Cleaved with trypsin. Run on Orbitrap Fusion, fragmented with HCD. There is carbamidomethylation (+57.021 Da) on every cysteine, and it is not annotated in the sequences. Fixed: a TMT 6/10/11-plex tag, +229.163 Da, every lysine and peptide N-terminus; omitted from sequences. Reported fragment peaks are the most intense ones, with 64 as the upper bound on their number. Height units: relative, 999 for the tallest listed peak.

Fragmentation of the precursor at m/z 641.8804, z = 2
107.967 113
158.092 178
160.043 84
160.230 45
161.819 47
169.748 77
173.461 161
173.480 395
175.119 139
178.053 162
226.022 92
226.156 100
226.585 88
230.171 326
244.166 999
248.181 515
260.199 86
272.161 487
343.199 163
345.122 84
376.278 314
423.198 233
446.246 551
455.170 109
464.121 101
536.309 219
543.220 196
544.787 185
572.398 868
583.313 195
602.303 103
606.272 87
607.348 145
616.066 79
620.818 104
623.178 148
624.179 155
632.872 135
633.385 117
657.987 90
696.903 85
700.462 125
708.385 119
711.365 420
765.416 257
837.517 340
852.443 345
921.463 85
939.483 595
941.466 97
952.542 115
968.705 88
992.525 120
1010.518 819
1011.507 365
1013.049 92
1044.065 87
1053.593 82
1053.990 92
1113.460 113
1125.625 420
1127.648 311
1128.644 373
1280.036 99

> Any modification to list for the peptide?
No modification to report.

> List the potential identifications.
#1 TDHQPVK (0.95)

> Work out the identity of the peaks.
230.171 (intact tag), 376.278 (y1), 446.246 (b2), 572.398 (y3), 632.872 (p-H2O(2+)), 700.462 (y4), 711.365 (b4), 837.517 (y5), 952.542 (y6)